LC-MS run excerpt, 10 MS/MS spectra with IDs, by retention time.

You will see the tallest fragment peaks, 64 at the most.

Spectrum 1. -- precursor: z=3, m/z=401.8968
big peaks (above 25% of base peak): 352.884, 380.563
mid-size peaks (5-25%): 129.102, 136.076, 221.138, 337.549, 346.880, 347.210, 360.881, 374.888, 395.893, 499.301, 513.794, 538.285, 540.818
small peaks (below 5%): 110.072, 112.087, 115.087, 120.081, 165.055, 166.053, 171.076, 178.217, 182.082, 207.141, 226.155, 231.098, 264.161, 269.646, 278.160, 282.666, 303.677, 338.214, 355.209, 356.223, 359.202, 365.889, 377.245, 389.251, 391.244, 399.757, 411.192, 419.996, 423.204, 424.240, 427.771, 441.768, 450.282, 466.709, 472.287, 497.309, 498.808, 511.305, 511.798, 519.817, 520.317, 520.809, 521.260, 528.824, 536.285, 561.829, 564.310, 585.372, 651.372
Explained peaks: 166.05 y1 +M[+15.9949], 423.20 y3 +TR, 536.29 y4 +L, 221.14 b3^2+ +RQR, 278.16 b4^2+ +N, 391.24 b6^2+ +LL, 441.77 b7^2+ +T, 519.82 b8^2+ +R, 359.20 y3-CH4SO, 472.29 y4-CH4SO, 585.37 y5-CH4SO, 424.24 b3-NH3, 538.29 b4-NH3, 269.65 b4-NH3^2+, 651.37 b5-NH3, 511.31 b8-NH3^2+, 380.56 prec-CH4SO^3+, 395.89 prec-H2O^3+, 112.09 immonium R-NH3, 520.32 b8^2+ isotope
Sequence: RQRNLLTRM[+15.9949] (strong, 90%)
Formula: C48H90N20O14S; Calculated monoisotopic mass: 1202.6666 Da; Precursor mass error: +1.6 ppm; Matched intensity: 43%

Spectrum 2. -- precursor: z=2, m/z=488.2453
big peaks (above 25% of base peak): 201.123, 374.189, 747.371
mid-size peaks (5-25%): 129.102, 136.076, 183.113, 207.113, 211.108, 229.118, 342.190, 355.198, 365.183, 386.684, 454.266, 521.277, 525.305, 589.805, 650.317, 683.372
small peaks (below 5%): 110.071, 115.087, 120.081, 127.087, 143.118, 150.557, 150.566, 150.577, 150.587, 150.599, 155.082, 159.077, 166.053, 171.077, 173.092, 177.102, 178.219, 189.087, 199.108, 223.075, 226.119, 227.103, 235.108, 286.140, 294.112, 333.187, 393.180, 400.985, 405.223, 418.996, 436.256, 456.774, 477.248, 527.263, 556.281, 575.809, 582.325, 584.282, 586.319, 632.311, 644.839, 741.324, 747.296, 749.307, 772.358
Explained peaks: 166.05 y1 +M[+15.9949], 223.08 y2 +G, 294.11 y3 +A, 393.18 y4 +V, 521.28 y5 +K, 650.32 y6 +E, 747.37 y7 +P, 374.19 y7^2+, 229.12 b2 +EV, 159.08 y2-CH4SO, 586.32 y6-CH4SO, 632.31 y6-H2O, 683.37 y7-CH4SO, 342.19 y7-CH4SO^2+, 365.18 y7-H2O^2+, 211.11 b2-H2O, 201.12 a2, 199.11 int PE-CO, 227.10 int PE, 355.20 int PEK, 454.27 int VPEK, 525.31 int PEKVA, 582.33 int PEKVAG
Sequence: EVPEKVAGM[+15.9949] (very strong, 99%)
Formula: C41H70N10O15S; Calculated monoisotopic mass: 974.4743 Da; Precursor mass error: +1.8 ppm; Matched intensity: 71%

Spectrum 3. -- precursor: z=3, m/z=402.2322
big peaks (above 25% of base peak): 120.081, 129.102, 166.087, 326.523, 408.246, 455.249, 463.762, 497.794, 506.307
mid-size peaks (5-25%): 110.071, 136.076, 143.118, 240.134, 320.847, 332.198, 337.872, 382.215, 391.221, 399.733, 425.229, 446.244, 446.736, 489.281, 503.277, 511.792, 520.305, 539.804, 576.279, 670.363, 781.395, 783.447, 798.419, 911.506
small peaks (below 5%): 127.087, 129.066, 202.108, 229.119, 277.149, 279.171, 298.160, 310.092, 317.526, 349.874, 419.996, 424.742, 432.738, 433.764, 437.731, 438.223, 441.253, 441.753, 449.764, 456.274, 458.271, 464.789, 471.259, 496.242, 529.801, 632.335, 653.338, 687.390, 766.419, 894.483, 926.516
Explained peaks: 166.09 y1 +F, 279.17 y2 +L, 399.73 b6^2+, 926.52 b7 +Q, 463.76 b7^2+, 520.31 b8^2+ +L, 240.13 b2-NH3, 120.08 b2-H2O^2+, 391.22 b6-NH3^2+, 455.25 b7-NH3^2+, 511.79 b8-NH3^2+
Sequence: KQKREQQLF (strong, 90%)
Formula: C53H89N17O15; Calculated monoisotopic mass: 1203.6724 Da; Precursor mass error: +2.0 ppm; Matched intensity: 42%

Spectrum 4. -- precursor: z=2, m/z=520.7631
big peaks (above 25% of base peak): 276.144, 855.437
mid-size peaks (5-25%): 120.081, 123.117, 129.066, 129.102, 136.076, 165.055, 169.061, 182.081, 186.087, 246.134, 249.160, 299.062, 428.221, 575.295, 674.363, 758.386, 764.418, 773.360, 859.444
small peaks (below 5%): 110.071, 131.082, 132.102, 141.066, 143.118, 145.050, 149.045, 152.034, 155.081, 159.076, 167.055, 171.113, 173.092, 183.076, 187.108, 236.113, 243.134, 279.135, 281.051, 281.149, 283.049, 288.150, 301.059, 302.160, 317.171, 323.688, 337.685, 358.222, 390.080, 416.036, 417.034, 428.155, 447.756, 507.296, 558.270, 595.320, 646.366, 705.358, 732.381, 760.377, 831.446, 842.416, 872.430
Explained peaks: 182.08 y1 +Y, 281.15 y2 +V, 595.32 y5 +RSA, 758.39 y6 +Y, 855.44 y7 +P, 428.22 y7^2+, 186.09 b2 +GQ, 760.38 b7, 859.44 b8 +V, 169.06 b2-NH3, 842.42 b8-NH3, 732.38 a7, 831.45 a8, 575.30 int PYRSA, 674.36 int PYRSAV, 136.08 immonium Y
Sequence: GQPYRSAVY (very strong, 99%)
Formula: C47H69N13O14; Calculated monoisotopic mass: 1039.5087 Da; Precursor mass error: +2.8 ppm; Matched intensity: 43%

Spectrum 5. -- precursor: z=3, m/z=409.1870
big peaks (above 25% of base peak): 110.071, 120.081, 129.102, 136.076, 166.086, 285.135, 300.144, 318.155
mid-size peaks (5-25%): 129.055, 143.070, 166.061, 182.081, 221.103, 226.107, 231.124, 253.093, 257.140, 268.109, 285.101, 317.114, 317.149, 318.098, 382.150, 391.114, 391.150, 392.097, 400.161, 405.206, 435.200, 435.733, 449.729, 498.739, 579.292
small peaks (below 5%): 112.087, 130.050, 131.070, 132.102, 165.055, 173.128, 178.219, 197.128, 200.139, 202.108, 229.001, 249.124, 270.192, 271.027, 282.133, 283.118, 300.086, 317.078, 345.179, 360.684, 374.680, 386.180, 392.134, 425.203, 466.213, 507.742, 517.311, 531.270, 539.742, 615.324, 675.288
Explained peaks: 166.09 y1 +F, 539.74 y8^2+, 285.14 b2 +FH, 143.07 b2^2+, 400.16 b3 +D, 249.12 y2-H2O, 386.18 y3-H2O, 615.32 y5-CH4SO, 507.74 y8-CH4SO^2+, 382.15 b3-H2O, 257.14 a2, 110.07 immonium H, 120.08 immonium F
Sequence: FHDFKM[+15.9949]HTF (strong, 90%)
Formula: C58H76N14O14S; Calculated monoisotopic mass: 1224.5386 Da; Precursor mass error: +0.5 ppm; Matched intensity: 38%

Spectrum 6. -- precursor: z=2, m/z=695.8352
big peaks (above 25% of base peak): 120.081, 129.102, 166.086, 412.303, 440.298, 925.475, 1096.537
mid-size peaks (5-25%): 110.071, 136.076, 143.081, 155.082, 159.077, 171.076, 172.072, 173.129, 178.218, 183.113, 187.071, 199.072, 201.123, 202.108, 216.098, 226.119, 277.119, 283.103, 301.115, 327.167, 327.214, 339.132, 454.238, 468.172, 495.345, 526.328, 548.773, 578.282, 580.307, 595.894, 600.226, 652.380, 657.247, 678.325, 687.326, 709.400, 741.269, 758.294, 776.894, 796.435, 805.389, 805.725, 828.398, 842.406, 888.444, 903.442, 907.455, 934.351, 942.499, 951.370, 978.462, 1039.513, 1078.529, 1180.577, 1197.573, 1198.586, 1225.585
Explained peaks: 166.09 y1 +F, 951.37 y9, 327.21 b3 +VRA, 440.30 b4 +I, 652.38 b6 +PD, 709.40 b7 +G, 796.44 b8 +S, 925.48 b9 +E, 1039.51 b10 +N, 1096.54 b11 +G, 548.77 b11^2+, 1225.59 b12 +E, 277.12 y2-H2O, 934.35 y9-NH3, 454.24 b9-H2O^2+, 1078.53 b11-H2O, 412.30 a4, 687.33 prec-NH3^2+, 159.08 int GE-CO, 172.07 int NG, 187.07 int GE, 283.10 int ENG-H2O, 301.12 int ENG, 600.23 int PDGSEN, 120.08 immonium F
Sequence: VRAIPDGSENGEF (very strong, 99%)
Formula: C59H91N17O22; Calculated monoisotopic mass: 1389.6525 Da; Precursor mass error: +2.4 ppm; Matched intensity: 59%

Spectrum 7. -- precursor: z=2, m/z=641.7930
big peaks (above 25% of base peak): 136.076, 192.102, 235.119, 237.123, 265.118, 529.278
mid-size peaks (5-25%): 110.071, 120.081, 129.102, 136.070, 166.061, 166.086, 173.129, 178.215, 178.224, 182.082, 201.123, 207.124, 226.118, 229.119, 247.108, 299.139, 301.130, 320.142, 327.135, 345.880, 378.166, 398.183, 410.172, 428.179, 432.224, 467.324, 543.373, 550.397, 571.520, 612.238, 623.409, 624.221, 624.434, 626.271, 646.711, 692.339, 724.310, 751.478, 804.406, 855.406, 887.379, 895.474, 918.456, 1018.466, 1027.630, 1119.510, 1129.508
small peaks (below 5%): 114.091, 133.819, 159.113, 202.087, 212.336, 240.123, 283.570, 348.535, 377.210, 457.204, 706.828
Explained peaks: 432.22 y3 +HYL, 529.28 y4 +P, 692.34 y5 +Y, 855.41 y6 +Y, 1018.47 y7 +Y, 1119.51 y8 +T, 265.12 b2 +YT, 428.18 b3 +Y, 114.09 y1-H2O, 247.11 b2-H2O, 410.17 b3-H2O, 237.12 a2, 207.12 int PH-CO, 235.12 int PH, 299.14 int YY-CO, 301.13 int HY, 327.14 int YY, 398.18 int YPH, 110.07 immonium H, 136.08 immonium Y
Sequence: YTYYYPHYL (very strong, 99%)
Formula: C66H79N11O16; Calculated monoisotopic mass: 1281.5706 Da; Precursor mass error: +0.6 ppm; Matched intensity: 55%

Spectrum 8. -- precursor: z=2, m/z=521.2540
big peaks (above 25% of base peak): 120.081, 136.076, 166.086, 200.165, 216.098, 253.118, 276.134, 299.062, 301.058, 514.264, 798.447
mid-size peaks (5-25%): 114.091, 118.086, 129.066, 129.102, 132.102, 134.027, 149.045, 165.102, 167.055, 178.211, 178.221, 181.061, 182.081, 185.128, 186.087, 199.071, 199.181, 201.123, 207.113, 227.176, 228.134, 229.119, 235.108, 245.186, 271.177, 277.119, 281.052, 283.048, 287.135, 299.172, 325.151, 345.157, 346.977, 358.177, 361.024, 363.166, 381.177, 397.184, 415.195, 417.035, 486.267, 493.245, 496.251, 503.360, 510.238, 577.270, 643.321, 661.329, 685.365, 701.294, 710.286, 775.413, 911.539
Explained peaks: 166.09 y1 +F, 253.12 y2 +S, 381.18 y3 +Q, 216.10 b2 +SQ, 287.14 b3 +A, 415.20 b5 +GA, 514.26 b6 +V, 661.33 b7 +F, 235.11 y2-H2O, 363.17 y3-H2O, 510.24 y4-H2O, 199.07 b2-NH3, 397.18 b5-H2O, 496.25 b6-H2O, 643.32 b7-H2O, 486.27 a6, 228.13 int GAV, 299.17 int AGAV, 120.08 immonium F
Sequence: SQAGAVFQSF (very strong, 99%)
Formula: C47H68N12O15; Calculated monoisotopic mass: 1040.4927 Da; Precursor mass error: +0.7 ppm; Matched intensity: 41%

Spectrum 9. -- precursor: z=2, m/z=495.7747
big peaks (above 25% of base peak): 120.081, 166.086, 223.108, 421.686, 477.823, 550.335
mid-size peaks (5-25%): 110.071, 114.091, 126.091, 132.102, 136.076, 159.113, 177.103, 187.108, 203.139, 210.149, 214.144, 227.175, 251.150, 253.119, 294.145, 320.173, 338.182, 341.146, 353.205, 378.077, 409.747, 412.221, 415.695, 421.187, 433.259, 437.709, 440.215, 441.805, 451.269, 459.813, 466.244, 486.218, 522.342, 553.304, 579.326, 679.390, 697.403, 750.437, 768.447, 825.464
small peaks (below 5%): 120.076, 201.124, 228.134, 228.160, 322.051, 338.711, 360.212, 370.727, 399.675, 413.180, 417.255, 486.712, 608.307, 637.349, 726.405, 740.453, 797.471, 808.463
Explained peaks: 166.09 y1 +F, 223.11 y2 +G, 294.15 y3 +A, 251.15 b2 +LH, 338.18 b3 +S, 451.27 b4 +I, 550.34 b5 +V, 697.40 b6 +F, 768.45 b7 +A, 825.46 b8 +G, 320.17 b3-H2O, 433.26 b4-H2O, 679.39 b6-H2O, 750.44 b7-H2O, 522.34 a5, 797.47 a8, 201.12 int SI, 110.07 immonium H, 120.08 immonium F
Sequence: LHSIVFAGF (very strong, 99%)
Formula: C49H71N11O11; Calculated monoisotopic mass: 989.5335 Da; Precursor mass error: +1.4 ppm; Matched intensity: 46%

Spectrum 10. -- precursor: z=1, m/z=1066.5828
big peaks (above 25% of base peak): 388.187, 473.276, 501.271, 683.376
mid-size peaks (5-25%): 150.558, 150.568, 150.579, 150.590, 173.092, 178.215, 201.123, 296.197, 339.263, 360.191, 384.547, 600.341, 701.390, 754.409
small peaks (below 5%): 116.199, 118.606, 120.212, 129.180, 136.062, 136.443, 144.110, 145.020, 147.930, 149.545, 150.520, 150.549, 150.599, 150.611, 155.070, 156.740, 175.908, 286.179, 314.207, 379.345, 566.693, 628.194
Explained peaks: 388.19 b3 +[-17.0265]-QYL, 501.27 b4 +L, 600.34 b5 +V, 701.39 b6 +T, 683.38 b6-H2O, 754.41 b7-H2O, 360.19 a3, 473.28 a4, 173.09 int TA, 201.12 int VT, 296.20 int LVT-H2O, 314.21 int LVT
Sequence: [-17.0265]-QYLLVTALY (very strong, 98%)
Formula: C53H79N9O14; Calculated monoisotopic mass: 1065.5746 Da; Precursor mass error: +0.8 ppm; Matched intensity: 70%

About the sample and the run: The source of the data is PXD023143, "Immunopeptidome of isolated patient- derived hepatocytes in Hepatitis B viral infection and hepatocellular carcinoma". Sample source (organism): Homo sapiens. Experimental condition: extract: HLA-I bound peptides (immunoprecipitation). Note that the peptides were measured with no protease digestion. Instrument: Orbitrap Fusion Lumos (fragmentation by HCD).